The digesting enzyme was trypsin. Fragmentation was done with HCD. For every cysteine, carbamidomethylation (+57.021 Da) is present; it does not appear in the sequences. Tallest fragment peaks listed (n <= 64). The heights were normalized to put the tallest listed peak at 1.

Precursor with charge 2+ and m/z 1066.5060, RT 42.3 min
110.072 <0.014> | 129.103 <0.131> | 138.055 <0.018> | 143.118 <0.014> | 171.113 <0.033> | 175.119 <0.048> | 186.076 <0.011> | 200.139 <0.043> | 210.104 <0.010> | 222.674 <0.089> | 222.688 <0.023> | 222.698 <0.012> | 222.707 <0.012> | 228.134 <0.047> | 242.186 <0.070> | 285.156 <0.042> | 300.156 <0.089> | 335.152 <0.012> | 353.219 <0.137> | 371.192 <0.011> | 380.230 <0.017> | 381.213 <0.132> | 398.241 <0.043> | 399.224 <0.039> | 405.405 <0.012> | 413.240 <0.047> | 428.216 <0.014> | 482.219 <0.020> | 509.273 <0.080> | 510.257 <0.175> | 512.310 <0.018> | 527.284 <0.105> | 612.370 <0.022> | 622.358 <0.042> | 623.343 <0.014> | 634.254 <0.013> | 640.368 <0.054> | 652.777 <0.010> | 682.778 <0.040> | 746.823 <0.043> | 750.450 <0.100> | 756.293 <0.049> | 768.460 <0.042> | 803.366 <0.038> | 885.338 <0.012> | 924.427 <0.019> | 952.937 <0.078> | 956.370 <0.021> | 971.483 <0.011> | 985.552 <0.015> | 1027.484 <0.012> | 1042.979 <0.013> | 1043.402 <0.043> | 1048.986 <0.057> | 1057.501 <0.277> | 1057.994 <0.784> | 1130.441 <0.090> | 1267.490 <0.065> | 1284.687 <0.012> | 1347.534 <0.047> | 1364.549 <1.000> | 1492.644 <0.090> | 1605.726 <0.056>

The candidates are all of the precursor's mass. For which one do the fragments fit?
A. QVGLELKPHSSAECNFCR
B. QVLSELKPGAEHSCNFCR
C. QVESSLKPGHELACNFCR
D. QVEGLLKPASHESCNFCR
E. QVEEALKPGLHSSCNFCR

The answer is QVGLELKPHSSAECNFCR, option A.

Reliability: 99%
Assigned peaks:
110.072 → Imm-H
143.118 → internal GL-CO
171.113 → internal GL
175.119 → y1
200.139 → a2
228.134 → b2
242.186 → internal LK
285.156 → b3
300.156 → internal GLE
335.152 → y2
380.230 → b4-H2O
381.213 → b4-NH3
398.241 → b4
399.224 → internal VGLE
413.240 → internal GLEL
482.219 → y3
509.273 → b5-H2O
510.257 → b5-NH3
527.284 → b5
612.370 → a6
622.358 → b6-H2O
623.343 → b6-NH3
634.254 → y10++
640.368 → b6
682.778 → y11++
746.823 → y12++
750.450 → b7-H2O
756.293 → y5
768.460 → b7
803.366 → y13++
885.338 → y6
924.427 → y15++
952.937 → y16++
956.370 → y7
985.552 → b9-NH3
1043.402 → y8
1057.501 → precursor-H2O++
1057.994 → precursor-NH3++
1130.441 → y9
1267.490 → y10
1347.534 → y11-NH3
1364.549 → y11
1492.644 → y12
1605.726 → y13